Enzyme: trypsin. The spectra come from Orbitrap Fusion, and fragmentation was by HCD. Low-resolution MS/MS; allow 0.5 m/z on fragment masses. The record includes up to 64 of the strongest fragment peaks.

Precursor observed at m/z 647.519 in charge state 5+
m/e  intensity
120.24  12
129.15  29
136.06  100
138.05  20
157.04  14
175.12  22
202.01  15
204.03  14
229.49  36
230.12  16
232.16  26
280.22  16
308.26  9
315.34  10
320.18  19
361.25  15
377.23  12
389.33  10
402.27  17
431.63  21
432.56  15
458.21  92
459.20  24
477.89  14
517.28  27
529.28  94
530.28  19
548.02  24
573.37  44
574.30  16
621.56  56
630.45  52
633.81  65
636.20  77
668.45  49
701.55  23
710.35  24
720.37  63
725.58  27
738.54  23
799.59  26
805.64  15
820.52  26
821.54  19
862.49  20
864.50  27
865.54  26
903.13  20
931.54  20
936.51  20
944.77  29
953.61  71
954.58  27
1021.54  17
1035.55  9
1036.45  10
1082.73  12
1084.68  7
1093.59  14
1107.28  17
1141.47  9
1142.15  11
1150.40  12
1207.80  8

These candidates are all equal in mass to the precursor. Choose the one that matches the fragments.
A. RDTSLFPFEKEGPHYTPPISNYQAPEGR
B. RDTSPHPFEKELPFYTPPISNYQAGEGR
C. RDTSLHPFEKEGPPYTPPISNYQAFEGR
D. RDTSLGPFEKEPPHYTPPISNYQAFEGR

Result: A, RDTSLFPFEKEGPHYTPPISNYQAPEGR.

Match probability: 99%
Labelled peaks:
imm. F: 120.24
a1: 129.15
imm. Y: 136.06
y1: 175.12
y2: 232.16
y3: 361.25
y4: 458.21
y4 13C: 459.20
y5: 529.28
y5 13C: 530.28
b5: 573.37
b5 13C: 574.30
b16+++: 636.20
b17+++: 668.45
b6: 720.37
y7: 820.52
b15++: 903.13
a8: 936.51
b16++: 953.61
y9: 1021.54
b9: 1093.59
b19++: 1107.28
b21++: 1207.80